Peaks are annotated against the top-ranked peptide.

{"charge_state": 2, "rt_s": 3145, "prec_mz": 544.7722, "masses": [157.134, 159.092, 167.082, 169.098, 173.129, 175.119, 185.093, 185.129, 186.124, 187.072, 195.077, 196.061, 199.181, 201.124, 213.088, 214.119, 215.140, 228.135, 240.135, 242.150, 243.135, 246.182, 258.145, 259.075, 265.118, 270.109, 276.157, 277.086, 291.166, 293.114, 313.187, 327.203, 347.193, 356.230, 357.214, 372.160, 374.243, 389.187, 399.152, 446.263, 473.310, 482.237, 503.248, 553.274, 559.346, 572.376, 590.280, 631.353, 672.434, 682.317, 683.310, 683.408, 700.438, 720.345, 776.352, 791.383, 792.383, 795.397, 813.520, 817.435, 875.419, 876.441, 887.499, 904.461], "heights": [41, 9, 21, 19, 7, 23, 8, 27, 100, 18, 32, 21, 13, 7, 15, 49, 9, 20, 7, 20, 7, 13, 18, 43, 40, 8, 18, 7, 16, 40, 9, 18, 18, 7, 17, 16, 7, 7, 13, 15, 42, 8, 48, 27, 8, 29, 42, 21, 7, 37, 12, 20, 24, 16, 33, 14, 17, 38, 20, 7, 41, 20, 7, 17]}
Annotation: y3 +GSK 291.166 | y5 +PD 503.248 | y6 +S 590.280 | y7 +W 776.352 | y8 +V 875.419 | b2 +NV 214.119 | b3 +V 313.187 | b4-NH3 482.237 | a2 186.124 | internal PDG 270.109 | imm W 159.092
Peptide call: NVVWSPDGSK
ID confidence: 99%
Modified residues: none
Elemental formula: C48H73N13O16
Calculated monoisotopic mass: 1087.5298 Da
Mass error: +0.0 ppm
Explained intensity: 27%
Bonds covered: 5 of 9
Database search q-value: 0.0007
Source protein: Coatomer subunit alpha (COP1, B8C5Y5)
Protein positions: 512-521
Precursor neutral mass: 1087.530 Da
Order not shown by the fragments: N1-V2, P6-D7, G8-K10
Probable co-eluting peptide: EM[+15.9949]LQVVQVK, 2+, precursor 545.30. Ions: y2 246.182 | b2 277.086 | y3 374.243 | y4 473.310 | y5 572.376 | y6 700.438 | y7 813.520

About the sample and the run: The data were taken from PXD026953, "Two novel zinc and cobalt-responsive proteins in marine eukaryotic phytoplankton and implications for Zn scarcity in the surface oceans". The sample: organism: Thalassiosira pseudonana; strain: CCMP1335; material: whole cells; treatment: cobalt added (no zinc); time: log phase; medium: EDTA-buffered trace metal seawater medium. Proteolytic enzyme: trypsin. The peptides were measured on Q Exactive.